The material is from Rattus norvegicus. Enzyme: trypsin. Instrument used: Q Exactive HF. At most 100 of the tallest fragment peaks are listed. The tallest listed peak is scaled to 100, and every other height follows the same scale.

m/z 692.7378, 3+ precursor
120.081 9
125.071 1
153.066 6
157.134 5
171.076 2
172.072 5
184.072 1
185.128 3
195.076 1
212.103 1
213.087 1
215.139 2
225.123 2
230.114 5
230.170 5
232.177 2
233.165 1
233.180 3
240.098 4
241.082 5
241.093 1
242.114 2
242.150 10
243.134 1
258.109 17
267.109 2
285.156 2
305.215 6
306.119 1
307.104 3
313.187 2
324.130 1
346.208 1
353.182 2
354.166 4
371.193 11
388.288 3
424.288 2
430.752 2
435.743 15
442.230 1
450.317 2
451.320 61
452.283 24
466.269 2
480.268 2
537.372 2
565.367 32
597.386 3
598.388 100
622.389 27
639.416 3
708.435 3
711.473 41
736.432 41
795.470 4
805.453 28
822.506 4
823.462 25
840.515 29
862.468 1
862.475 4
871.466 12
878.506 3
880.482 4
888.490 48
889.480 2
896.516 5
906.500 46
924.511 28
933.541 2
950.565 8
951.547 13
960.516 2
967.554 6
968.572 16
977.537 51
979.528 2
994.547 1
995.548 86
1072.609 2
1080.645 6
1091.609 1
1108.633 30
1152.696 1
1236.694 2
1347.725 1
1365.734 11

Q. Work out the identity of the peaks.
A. 451.320 (y(1)); 598.388 (y(2)); 711.473 (y(3)); 840.515 (y(4)); 968.572 (y(5)); 1152.696 (y(7)); 452.283 (b(1)); 565.367 (b(2)); 622.389 (b(3)); 736.432 (b(4)); 823.462 (b(5)); 924.511 (b(6)); 995.548 (b(7)); 1108.633 (b(8)); 1236.694 (b(9)); 1365.734 (b(10)); 822.506 (y(4)-H2O); 950.565 (y(5)-H2O); 951.547 (y(5)-NH3); 805.453 (b(5)-H2O); 906.500 (b(6)-H2O); 977.537 (b(7)-H2O); 1091.609 (b(8)-NH3); 1347.725 (b(10)-H2O); 424.288 (a(1)); 537.372 (a(2)); 708.435 (a(4)); 795.470 (a(5)); 896.516 (a(6)); 967.554 (a(7)); 157.134 (internal AI-CO); 172.072 (internal GN); 185.128 (internal AI); 215.139 (internal EL-CO); 225.123 (internal EL-H2O); 230.114 (internal QE-CO); 240.098 (internal QE-H2O); 242.150 (internal IQ); 243.134 (internal EL); 258.109 (internal QE); 285.156 (internal IGN); 313.187 (internal AIQ); 353.182 (internal IQE-H2O); 371.193 (internal IQE); 442.230 (internal AIQE); 120.081 (imm. F); 305.215 (intact tag)

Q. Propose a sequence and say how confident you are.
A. {"(tmtpro)-FIGNSTAIQELFK(tmtpro)": 0.99}

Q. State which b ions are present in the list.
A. b1, b2, b3, b4, b5, b6, b7, b8, b9 and b10.

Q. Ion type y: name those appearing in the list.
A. y1, y2, y3, y4, y5 and y7.

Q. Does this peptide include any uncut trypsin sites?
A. No.